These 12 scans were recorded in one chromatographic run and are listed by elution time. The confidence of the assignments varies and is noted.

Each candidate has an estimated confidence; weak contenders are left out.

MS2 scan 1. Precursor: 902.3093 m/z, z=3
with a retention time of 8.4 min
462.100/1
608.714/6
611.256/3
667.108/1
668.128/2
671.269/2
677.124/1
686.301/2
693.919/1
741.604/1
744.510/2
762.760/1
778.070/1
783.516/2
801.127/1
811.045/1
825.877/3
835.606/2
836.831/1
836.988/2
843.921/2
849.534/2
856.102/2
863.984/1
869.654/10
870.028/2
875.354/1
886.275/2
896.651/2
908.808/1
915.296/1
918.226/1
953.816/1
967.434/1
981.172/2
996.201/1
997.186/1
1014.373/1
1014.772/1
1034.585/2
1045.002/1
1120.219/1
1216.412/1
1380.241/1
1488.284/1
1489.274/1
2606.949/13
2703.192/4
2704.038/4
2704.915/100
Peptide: unknown

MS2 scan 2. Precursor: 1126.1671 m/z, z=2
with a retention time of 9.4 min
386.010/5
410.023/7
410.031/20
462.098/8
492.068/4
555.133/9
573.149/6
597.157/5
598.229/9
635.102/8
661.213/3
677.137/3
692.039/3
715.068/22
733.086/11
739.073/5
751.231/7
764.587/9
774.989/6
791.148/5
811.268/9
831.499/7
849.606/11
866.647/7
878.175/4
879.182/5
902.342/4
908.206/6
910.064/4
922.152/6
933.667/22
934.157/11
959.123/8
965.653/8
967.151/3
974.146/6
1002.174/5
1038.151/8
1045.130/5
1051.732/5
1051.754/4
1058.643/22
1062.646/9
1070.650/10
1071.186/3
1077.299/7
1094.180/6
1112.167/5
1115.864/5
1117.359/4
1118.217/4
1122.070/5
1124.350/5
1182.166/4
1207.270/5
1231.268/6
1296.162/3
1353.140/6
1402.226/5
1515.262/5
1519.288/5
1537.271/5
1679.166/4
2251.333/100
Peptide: LKELTPAMPVIFIKAIPVDR
How sure: about even, 60%
Also possible: other (about even, 40%)
Ions assigned:
y9 1058.643
prec 2251.333

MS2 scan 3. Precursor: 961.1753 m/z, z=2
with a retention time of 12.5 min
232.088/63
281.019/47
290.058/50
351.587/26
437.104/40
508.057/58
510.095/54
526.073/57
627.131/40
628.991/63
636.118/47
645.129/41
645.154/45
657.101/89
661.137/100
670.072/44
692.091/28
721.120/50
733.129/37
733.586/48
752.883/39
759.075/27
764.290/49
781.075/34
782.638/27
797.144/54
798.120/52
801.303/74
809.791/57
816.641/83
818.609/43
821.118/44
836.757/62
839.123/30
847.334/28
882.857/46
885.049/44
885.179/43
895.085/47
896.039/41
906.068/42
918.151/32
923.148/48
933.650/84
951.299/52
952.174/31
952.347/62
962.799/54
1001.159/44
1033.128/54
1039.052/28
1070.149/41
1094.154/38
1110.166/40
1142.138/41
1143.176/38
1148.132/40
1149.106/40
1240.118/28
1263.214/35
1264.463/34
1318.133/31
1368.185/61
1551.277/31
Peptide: no reliable match

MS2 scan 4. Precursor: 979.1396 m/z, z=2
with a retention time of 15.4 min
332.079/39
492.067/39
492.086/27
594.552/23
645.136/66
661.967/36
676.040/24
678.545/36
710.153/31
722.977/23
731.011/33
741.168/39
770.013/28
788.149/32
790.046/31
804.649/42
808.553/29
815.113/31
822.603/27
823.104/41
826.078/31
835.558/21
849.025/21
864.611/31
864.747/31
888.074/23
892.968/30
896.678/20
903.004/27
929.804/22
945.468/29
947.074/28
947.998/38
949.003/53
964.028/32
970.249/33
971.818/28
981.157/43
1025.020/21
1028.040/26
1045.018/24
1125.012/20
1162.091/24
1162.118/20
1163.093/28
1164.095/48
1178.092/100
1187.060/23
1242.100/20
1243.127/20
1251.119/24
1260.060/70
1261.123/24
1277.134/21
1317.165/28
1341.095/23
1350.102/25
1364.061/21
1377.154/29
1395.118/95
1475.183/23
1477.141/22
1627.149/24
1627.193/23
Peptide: no peptide assigned

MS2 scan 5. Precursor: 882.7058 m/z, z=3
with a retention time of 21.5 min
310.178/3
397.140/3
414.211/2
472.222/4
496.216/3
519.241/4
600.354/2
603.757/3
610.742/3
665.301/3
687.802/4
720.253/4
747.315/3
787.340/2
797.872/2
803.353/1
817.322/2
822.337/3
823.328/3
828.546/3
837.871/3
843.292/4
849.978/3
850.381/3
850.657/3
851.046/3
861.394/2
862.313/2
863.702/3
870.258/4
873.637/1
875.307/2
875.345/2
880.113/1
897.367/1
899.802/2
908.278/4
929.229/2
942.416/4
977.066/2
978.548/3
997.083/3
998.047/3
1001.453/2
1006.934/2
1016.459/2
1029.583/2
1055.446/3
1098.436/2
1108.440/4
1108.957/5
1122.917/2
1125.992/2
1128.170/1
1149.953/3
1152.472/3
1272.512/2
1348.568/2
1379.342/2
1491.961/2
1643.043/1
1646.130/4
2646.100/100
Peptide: no peptide assigned

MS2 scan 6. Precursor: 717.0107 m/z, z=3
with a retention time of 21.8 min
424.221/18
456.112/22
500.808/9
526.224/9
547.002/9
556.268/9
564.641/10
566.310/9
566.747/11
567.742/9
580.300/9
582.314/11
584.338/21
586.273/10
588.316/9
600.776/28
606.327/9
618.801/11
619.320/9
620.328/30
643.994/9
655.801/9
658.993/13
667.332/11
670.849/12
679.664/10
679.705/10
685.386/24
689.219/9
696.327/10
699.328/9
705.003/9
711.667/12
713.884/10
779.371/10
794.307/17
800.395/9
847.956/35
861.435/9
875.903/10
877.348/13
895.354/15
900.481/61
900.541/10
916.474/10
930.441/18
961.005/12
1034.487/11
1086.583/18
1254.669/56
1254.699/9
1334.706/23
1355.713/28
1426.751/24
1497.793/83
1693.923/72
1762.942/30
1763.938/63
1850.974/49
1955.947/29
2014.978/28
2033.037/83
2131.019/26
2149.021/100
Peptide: NSSS(ph)PVAATPASVNTTPDKPK
How sure: about even, 60%
Also possible: NS(ph)SSPVAATPASVNTTPDKPK (less likely, 25%); NSS(ph)SPVAATPASVNTTPDKPK (less likely, 10%)
Ions assigned (best match):
y5 584.338
y6 685.386
y8 900.481
y10 1086.583
y12 1254.669
y13 1355.713
y14 1426.751
y14++ 713.884
y15 1497.793
y17 1693.923
b4 456.112
b8 794.307
b9 895.354
y12-NH3++ 619.320
y18-H3PO4 1762.942
b8-H3PO4 696.327
b9-H2O 877.348
prec 2149.021

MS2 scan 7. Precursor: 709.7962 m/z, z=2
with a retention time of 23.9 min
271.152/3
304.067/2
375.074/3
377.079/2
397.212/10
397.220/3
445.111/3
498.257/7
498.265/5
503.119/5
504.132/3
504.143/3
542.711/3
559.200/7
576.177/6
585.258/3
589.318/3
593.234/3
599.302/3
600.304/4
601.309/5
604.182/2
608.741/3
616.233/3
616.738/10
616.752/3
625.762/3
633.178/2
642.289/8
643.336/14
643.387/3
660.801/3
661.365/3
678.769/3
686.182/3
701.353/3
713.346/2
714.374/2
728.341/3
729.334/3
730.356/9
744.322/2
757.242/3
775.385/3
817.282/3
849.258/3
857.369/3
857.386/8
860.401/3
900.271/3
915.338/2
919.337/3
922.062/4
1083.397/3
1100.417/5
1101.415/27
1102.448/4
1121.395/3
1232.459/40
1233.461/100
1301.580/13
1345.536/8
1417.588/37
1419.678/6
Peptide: not identified

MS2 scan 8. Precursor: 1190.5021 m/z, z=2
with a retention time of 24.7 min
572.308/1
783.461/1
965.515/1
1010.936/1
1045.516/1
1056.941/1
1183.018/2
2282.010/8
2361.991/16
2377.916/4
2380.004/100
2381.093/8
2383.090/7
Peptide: EHYPVSS(ph)PSSPS(ph)PPAQPGGVSR
How sure: less likely, 10%
Also possible: EHYPVSSPSS(ph)PS(ph)PPAQPGGVSR (less likely, 10%); EHYPVSS(ph)PSS(ph)PSPPAQPGGVSR (less likely, 5%); other (more likely than not, 75%)
Ions assigned (best match):
y6 572.308
y10 965.515
b20-H3PO4++ 1010.936
prec 2380.004

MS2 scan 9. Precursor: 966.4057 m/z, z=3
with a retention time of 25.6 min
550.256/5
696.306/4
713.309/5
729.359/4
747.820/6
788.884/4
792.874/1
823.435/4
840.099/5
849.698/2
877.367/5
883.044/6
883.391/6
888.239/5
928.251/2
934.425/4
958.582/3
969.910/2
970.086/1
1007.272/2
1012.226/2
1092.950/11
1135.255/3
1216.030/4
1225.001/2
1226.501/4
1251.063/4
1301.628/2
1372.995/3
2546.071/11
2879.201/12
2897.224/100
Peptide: YSTPTYTGGQSESHVQSAS(ph)EDTVTER
How sure: less likely, 15%
Also possible: YSTPTYTGGQSESHVQS(ph)ASEDTVTER (less likely, 15%); YSTPTYTGGQSESHVQSASEDT(ph)VTER (less likely, 15%); YSTPTYTGGQSESHVQSASEDTVT(ph)ER (less likely, 10%); other (about even, 45%)
Ions assigned (best match):
y20++ 1092.950
y22++ 1225.001
y23 2546.071
y24+++ 883.044
b5 550.256
b6 713.309

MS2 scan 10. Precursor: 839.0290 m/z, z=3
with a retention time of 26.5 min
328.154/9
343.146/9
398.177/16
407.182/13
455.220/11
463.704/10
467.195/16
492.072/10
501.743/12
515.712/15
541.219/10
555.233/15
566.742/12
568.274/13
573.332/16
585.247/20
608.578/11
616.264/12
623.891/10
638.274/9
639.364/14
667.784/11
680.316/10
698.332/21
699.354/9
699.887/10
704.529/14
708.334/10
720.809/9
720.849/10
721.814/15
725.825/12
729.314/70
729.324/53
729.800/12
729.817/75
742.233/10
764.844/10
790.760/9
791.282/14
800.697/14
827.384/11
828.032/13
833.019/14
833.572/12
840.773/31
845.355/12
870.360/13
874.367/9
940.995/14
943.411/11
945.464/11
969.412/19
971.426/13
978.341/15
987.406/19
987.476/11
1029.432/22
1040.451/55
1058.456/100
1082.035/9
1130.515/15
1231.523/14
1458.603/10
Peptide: HTGMASIDSSAPETTSDSS(ph)PTLSR
How sure: about even, 60%
Also possible: HTGMASIDSSAPETTSDS(ph)SPTLSR (less likely, 15%); HTGMASIDSSAPETTS(ph)DSSPTLSR (less likely, 10%)
Ions assigned (best match):
y5 573.332
y9 1029.432
y11 1231.523
y11++ 616.264
y13++ 729.314
y14++ 764.844
b6 585.247
b7 698.332
b8++ 407.182
b10 987.406
b11 1058.456
y13-NH3++ 720.809
b7-H2O 680.316
b8-H2O++ 398.177
b10-H2O 969.412
b11-H2O 1040.451
b20-H3PO4++ 971.426
prec-H2O+++ 833.019
int(PET) 328.154
y13++ isotope 729.817

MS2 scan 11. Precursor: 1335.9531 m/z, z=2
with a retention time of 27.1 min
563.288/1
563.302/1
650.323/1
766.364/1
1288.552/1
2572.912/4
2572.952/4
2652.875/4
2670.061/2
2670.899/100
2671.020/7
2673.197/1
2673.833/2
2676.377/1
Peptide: no peptide assigned

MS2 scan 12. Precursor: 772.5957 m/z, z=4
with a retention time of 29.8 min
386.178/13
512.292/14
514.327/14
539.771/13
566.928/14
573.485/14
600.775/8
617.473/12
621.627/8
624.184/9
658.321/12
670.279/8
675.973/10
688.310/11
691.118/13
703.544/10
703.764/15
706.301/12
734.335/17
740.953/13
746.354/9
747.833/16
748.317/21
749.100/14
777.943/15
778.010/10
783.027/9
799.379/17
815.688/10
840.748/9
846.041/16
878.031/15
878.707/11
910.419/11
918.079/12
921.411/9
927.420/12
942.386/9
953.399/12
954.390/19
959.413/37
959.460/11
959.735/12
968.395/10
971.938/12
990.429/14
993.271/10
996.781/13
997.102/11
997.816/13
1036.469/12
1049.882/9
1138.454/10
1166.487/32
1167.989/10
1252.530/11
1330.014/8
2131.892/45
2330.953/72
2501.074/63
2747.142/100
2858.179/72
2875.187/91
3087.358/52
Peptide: not identified

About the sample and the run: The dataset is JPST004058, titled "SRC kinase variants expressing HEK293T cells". The sample comes from Homo sapiens. HEK293T cells expressing GFP-fused SRC kinase domain variants were compared with GFP-only control cells. Phosphopeptides were enriched and analysed by phosphoproteomics to study the effects of the variants. Sample details: strain: HEK293T; material: cell lysate; extract: TiO2 phosphopeptide enrichment. Enzyme: trypsin.